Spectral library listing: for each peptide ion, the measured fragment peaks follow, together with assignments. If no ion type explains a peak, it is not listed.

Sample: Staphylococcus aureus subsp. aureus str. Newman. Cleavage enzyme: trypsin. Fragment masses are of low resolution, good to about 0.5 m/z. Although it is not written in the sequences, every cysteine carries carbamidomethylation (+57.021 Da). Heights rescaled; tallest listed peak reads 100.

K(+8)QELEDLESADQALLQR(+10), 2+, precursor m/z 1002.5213
426.3=20 "y3"|507.5=11 "b4"|
539.5=12 "y4"|610.5=21 "y5"|
720.6=9 "y6-18"|733.4=15 "b6-18 or b13^2+"|
738.5=94 "y6"|739.4=12 "y6 isotope"|
751.5=34 "b6"|846.6=10 "b7-18"|
853.6=37 "y7"|864.6=30 "b7"|
924.6=50 "y8"|925.6=21 "y8 isotope"|
975.6=19 "b8-18"|976.7=8 "b8-18 isotope"|
1011.7=67 "y9"|1080.7=16 "b9"|
1122.8=16 "y10-18"|1140.8=89 "y10"|
1141.8=13 "y10 isotope"|1151.8=14 "b10"|
1253.8=100 "y11"|1254.9=14 "y11 isotope"|
1266.7=55 "b11"|1267.7=8 "b11 isotope"|
1351.8=6 "y12-17"|1368.9=84 "y12"|
1369.8=12 "y12 isotope"|1394.9=15 "b12"|
1465.8=9 "b13"|1479.7=6 "y13-18"|
1497.9=55 "y13"|1551.0=6 "a14"|
1578.9=19 "b14"|1611.0=34 "y14"|
1692.0=17 "b15"|1722.0=7 "y15-18"|
1740.0=29 "y15"|1741.0=6 "y15 isotope"|
1820.1=9 "b16"
Reliability: 0.99